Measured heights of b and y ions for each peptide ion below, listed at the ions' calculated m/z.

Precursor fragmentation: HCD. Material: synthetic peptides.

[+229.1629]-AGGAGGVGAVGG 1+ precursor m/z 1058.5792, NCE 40
301.2073 <50%> b(1)
358.2288 <29%> b(2)
415.2502 <61%> b(3)
486.2874 <42%> b(4)
543.3088 <55%> b(5)
600.3303 <100%> b(6)
699.3987 <34%> b(7)
756.4202 <75%> b(8)
827.4573 <23%> b(9)
926.5257 <3%> b(10)

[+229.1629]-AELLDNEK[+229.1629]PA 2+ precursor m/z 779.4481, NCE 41
187.1077 <9%> y(2)
301.2073 <35%> b(1)
430.2499 <100%> b(2)
543.3340 <53%> b(3)
544.3656 <26%> y(3)
656.4180 <31%> b(4)
673.4082 <10%> y(4)
686.3978 <13%> b(8)^2
771.4450 <71%> b(5)
787.4511 <21%> y(5)
885.4879 <27%> b(6)
902.4781 <11%> y(6)
1014.5305 <36%> b(7)
1015.5621 <27%> y(7)
1128.6462 <4%> y(8)
1257.6888 <3%> y(9)

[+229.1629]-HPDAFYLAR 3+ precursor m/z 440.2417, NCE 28
175.1190 <13%> y(1)
184.1182 <4%> b(1)^2
232.6446 <1%> b(2)^2
246.1561 <12%> y(2)
261.6554 <5%> y(4)^2
290.1581 <100%> b(3)^2
325.6766 <54%> b(4)^2
335.1896 <3%> y(5)^2
359.2401 <37%> y(3)
367.2291 <90%> b(1)
399.2108 <12%> b(5)^2
476.7480 <26%> y(8)^2
480.7425 <4%> b(6)^2
522.3035 <70%> y(4)
579.3088 <13%> b(3)
650.3459 <21%> b(4)
669.3719 <34%> y(5)
740.4090 <38%> y(6)
797.4144 <12%> b(5)
855.4359 <25%> y(7)
952.4887 <2%> y(8)

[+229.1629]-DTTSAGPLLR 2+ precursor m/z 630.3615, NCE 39
175.1190 <100%> y(1)
288.2030 <7%> y(2)
345.1971 <40%> b(1)
446.2448 <9%> b(2)
498.3398 <5%> y(4)
547.2925 <8%> b(3)
555.3613 <7%> y(5)
626.3984 <5%> y(6)
634.3245 <13%> b(4)
705.3616 <11%> b(5)
713.4304 <7%> y(7)
762.3831 <45%> b(6)
814.4781 <6%> y(8)
859.4359 <3%> b(7)
915.5258 <20%> y(9)
972.5200 <11%> b(8)
1085.6040 <4%> b(9)

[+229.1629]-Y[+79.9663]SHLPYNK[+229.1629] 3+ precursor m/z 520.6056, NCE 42
327.1946 <2%> y(3)^2
349.1490 <89%> b(3)^2
375.7210 <14%> y(4)^2
376.2757 <42%> y(1)
405.6911 <3%> b(4)^2
454.2175 <1%> b(5)^2
473.1999 <28%> b(1)
490.3187 <100%> y(2)
560.2319 <39%> b(2)
653.3820 <80%> y(3)
697.2908 <91%> b(3)
750.4348 <66%> y(4)
810.3749 <9%> b(4)
863.5188 <1%> y(5)

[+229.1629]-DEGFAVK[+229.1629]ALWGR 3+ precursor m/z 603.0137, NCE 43
175.1190 <36%> y(1)
232.1404 <11%> y(2)
345.1971 <30%> b(1)
418.2197 <12%> y(3)
474.2397 <15%> b(2)
480.3030 <3%> y(6)^2
529.8372 <3%> y(7)^2
531.2612 <20%> b(3)
565.3558 <7%> y(8)^2
602.3409 <16%> y(5)
603.3502 <100%> b(7)^2
638.8687 <37%> b(8)^2
667.4008 <12%> y(10)^2
678.3297 <25%> b(4)
695.4108 <16%> b(9)^2
731.9221 <15%> y(11)^2
749.3668 <29%> b(5)
788.4504 <2%> b(10)^2
816.9611 <8%> b(11)^2
848.4351 <15%> b(6)
959.5988 <4%> y(6)
1058.6672 <3%> y(7)
1129.7043 <2%> y(8)

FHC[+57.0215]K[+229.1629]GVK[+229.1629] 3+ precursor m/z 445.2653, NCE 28
285.1346 <33%> b(2)
376.2757 <13%> y(1)
401.7152 <8%> b(4)^2
430.2260 <4%> b(5)^2
475.3441 <9%> y(2)
479.7602 <8%> b(6)^2
525.3307 <100%> y(5)^2
532.3656 <10%> y(3)

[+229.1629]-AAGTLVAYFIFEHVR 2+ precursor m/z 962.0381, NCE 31
175.1190 <67%> y(1)
274.1874 <15%> y(2)
301.2073 <100%> b(1)
372.2444 <71%> b(2)
411.2463 <70%> y(3)
429.2659 <31%> b(3)
530.3136 <64%> b(4)
540.2889 <15%> y(4)
643.3976 <89%> b(5)
687.3573 <23%> y(5)
742.4661 <94%> b(6)
800.4413 <13%> y(6)
811.9381 <6%> y(14)^2
813.5032 <60%> b(7)
825.4481 <28%> b(13)^2
874.9823 <31%> b(14)^2
947.5098 <38%> y(7)
976.5665 <34%> b(8)
1110.5731 <29%> y(8)
1181.6102 <58%> y(9)
1236.7190 <16%> b(10)
1280.6786 <39%> y(10)
1383.7874 <7%> b(11)
1393.7627 <13%> y(11)
1512.8300 <9%> b(12)
1551.8318 <16%> y(13)

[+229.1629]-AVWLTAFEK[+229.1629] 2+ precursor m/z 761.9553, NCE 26
301.2073 <45%> b(1)
376.2757 <55%> y(1)
400.2757 <100%> b(2)
505.3183 <29%> y(2)
586.3550 <53%> b(3)
652.3867 <46%> y(3)
699.4391 <65%> b(4)
723.4238 <47%> y(4)
800.4868 <56%> b(5)
824.4716 <98%> y(5)
871.5239 <29%> b(6)
937.5556 <59%> y(6)
1018.5923 <12%> b(7)
1123.6349 <98%> y(7)
1147.6349 <50%> b(8)
1222.7034 <49%> y(8)

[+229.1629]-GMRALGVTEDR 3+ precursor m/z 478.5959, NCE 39
175.1190 <100%> y(1)
260.6217 <2%> y(4)^2
287.1917 <3%> b(1)
287.6703 <26%> b(3)^2
290.1459 <53%> y(2)
323.1888 <3%> b(4)^2
408.2416 <12%> b(6)^2
418.2321 <14%> b(2)
419.1885 <8%> y(3)
457.7758 <14%> b(7)^2
508.2997 <26%> b(8)^2
520.2361 <34%> y(4)
572.8209 <37%> b(9)^2
619.3046 <11%> y(5)
630.3344 <58%> b(10)^2
676.3260 <45%> y(6)
789.4101 <10%> y(7)
815.4759 <3%> b(6)
860.4472 <12%> y(8)